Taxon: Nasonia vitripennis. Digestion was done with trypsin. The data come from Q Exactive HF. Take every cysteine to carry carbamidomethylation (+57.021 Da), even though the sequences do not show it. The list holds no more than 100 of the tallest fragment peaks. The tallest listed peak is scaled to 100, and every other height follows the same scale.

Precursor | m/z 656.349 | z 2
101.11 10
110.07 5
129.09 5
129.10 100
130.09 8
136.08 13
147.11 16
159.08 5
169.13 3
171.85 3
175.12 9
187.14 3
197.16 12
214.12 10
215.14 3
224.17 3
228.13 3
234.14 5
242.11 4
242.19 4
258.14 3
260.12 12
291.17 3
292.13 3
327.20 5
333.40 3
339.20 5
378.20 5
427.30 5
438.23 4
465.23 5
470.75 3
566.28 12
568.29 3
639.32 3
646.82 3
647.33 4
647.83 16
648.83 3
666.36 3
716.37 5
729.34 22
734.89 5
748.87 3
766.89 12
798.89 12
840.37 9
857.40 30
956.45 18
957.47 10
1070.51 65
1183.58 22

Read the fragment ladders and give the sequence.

A neutral mass of 1310.683 Da follows from the precursor at m/z 656.349 with charge 2+.

y fragments, read from the C-terminus, starting with one water and one proton (19.018):
y1 147.11: +128.09 = K
y2 234.14: +87.03 = S
y3 291.17: +57.03 = G
y4 378.20: +87.03 = S
y5 465.23: +87.03 = S
y6 566.28: +101.05 = T
y7 729.34: +163.06 = Y
y8 857.40: +128.06 = Q
y9 956.45: +99.05 = V
y10 1070.51: +114.06 = N
y11 1183.58: +113.07 = L/I
Step from the final y ion to the whole peptide (MH+): 128.11 = K

Calculated mass 1310.683 Da; matched peptide KINVQYTSSGSK. The mass differences alone cannot distinguish L from I.

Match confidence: 0.99
Peak annotations:
* 101.11 = a1
* 129.10 = y1-18
* 130.09 = y1-17
* 136.08 = imm(Y)
* 147.11 = y1
* 214.12 = int. NV
* 224.17 = b2-18
* 228.13 = int. IN
* 234.14 = y2
* 242.19 = b2
* 291.17 = y3
* 292.13 = int. QY
* 327.20 = int. INV
* 339.20 = b3-17
* 378.20 = y4
* 465.23 = y5
* 566.28 = y6
* 647.33 = parent-18(2+)
* 647.83 = parent-17(2+)
* 729.34 = y7
* 840.37 = y8-17
* 857.40 = y8
* 956.45 = y9
* 1070.51 = y10
* 1183.58 = y11